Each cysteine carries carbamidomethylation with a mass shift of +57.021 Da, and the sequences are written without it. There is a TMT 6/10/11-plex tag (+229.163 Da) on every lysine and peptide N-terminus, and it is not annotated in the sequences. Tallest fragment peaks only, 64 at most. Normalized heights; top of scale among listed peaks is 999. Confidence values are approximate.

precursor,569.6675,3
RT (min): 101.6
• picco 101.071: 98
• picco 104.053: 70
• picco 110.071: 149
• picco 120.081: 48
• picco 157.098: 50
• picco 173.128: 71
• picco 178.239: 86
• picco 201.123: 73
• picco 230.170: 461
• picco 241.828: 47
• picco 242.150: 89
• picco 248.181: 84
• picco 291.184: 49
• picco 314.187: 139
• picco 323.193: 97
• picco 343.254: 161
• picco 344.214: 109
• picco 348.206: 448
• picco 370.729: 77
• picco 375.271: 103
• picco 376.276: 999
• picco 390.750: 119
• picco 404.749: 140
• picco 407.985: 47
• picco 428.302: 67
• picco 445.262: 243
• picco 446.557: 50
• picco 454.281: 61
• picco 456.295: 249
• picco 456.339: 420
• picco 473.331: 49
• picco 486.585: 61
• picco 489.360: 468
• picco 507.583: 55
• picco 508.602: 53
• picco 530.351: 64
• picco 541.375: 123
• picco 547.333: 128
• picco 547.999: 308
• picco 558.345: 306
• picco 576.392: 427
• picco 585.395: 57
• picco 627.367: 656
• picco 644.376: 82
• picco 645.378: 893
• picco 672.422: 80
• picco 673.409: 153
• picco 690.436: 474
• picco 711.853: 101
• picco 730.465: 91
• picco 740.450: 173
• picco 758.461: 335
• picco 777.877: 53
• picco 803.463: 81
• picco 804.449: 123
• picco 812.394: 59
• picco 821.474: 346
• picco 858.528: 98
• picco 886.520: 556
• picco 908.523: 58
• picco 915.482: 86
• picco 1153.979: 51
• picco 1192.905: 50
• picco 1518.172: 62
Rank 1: NTLSLQMNSLK, probability 0.99
Modified residues: only the fixed ones
Theoretical neutral mass: 1705.9802 Da
Mass error: +0.3 ppm
Cleavages seen: 10 of 10
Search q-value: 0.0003
Source protein: IgH variable region (A0A291NGT3)
Taxon: Felis catus
Observed mass: 1705.981 Da
Matched peaks: 376.276: y1, 489.360: y2, 576.392: y3, 690.436: y4, 821.474: y5, 344.214: b1, 445.262: b2, 558.345: b3, 645.378: b4, 758.461: b5, 886.520: b6, 672.422: y4-H2O, 673.409: y4-NH3, 803.463: y5-H2O, 804.449: y5-NH3, 627.367: b4-H2O, 740.450: b5-H2O, 530.351: a3, 730.465: a5, 858.528: a6, 173.128: LS-CO internal, 201.123: LS internal, 242.150: LQ internal, 101.071: imm Q, 104.053: imm M, 230.170: cleaved tag

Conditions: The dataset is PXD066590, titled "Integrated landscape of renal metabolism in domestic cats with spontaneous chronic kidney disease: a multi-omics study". This sample is of Felis catus origin. The sample: material: kidney medulla. The proteins were cleaved with trypsin. Instrument used: Orbitrap Fusion Lumos.